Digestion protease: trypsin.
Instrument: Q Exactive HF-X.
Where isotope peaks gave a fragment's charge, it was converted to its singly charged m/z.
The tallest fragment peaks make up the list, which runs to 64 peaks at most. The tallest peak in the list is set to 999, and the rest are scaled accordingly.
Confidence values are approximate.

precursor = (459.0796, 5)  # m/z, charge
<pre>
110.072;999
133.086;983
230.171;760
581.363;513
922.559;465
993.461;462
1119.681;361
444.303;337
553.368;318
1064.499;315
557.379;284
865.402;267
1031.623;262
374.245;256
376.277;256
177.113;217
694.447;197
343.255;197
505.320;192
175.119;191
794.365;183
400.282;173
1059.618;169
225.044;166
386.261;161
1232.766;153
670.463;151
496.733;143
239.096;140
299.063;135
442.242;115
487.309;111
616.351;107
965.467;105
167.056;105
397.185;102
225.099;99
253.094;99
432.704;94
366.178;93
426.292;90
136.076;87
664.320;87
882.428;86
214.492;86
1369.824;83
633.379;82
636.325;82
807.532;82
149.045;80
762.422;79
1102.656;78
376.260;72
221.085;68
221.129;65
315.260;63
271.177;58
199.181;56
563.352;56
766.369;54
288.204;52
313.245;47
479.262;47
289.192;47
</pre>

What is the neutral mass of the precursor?
Taking the proton mass 1.00728 off the m/z and then multiplying by 5 gives 2290.362 Da.

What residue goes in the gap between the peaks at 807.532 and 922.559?
The peaks are 115.027 apart, matching aspartate (D) with residue mass 115.027.

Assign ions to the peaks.
y1 +K[+229.1629] at 376.277; y2 +E at 505.320; y3 +Q at 633.379; y4 +E at 762.422; y5 +K[+229.1629] at 1119.681; y6 +L at 1232.766; y7 +H at 1369.824; b1 +[+229.1629]-L at 343.255; b2 +T at 444.303; b3 +H at 581.363; b4 +L at 694.447; b5 +I at 807.532; b6 +D at 922.559; b7 +H at 1059.618; y2-18 at 487.309; y3-17 at 616.351; y5-17 at 1102.656; b2-18 at 426.292; b3-18 at 563.352; a1 at 315.260; a3 at 553.368; a7 at 1031.623; DH-28 internal at 225.099; DH internal at 253.094; IDH internal at 366.178; HLID internal at 479.262; imm(H) at 110.072; whole tag at 230.171

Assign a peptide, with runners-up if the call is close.
- [+229.1629]-LTHLIDHLK[+229.1629]EQEK[+229.1629] (almost certain)

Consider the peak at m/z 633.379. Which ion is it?
The peak at m/z 633.379 is y3: the last 3 residues (QEK), charge 1+.

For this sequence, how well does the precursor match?
Since the calculated m/z is 459.0796, the error works out to -0.1 ppm.

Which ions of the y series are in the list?
y1, y2, y3, y4, y5, y6 and y7.

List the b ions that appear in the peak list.
b1, b2, b3, b4, b5, b6 and b7.